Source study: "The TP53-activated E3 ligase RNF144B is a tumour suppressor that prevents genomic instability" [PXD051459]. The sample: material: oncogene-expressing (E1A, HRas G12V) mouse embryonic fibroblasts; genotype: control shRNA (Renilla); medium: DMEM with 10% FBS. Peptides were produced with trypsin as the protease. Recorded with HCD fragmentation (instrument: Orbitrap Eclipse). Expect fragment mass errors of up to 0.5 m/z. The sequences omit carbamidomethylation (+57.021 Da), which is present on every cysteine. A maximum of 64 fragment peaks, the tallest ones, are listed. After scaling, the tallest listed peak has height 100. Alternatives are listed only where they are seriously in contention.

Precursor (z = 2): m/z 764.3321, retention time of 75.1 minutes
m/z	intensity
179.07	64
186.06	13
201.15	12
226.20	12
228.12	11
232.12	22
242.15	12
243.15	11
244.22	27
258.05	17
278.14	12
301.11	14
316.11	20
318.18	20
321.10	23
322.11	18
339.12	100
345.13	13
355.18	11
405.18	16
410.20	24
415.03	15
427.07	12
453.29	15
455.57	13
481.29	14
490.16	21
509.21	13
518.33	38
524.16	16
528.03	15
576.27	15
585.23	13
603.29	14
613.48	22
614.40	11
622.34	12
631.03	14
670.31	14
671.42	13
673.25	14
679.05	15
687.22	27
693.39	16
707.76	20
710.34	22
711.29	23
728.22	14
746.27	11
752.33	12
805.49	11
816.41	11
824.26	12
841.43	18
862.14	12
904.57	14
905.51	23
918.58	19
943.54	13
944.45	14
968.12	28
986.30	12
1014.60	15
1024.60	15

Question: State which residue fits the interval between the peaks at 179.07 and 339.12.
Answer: The separation is 160.05, consistent with cysteine (C) with carbamidomethylation at residue mass 160.03.

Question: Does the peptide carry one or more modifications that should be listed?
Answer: No, none.

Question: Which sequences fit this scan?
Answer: LSLDGQNIYNACC [very strong, 99%]

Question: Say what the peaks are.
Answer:
y2	339.12
y1	179.07
y5	687.22
y3	410.20
y2-H2O	321.10
b7-NH3	711.29
b7-H2O	710.34
b8	841.43
y4	524.16
b2	201.15

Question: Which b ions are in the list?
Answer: b2 and b8.

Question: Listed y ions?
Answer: y1, y2, y3, y4 and y5.

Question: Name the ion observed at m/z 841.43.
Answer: What appears at m/z 841.43 is b8, namely the first 8 residues (LSLDGQNI), charge 1+.

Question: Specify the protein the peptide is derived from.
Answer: Polypyrimidine tract-binding protein 1 (Ptbp1, P17225), residues 238 to 250.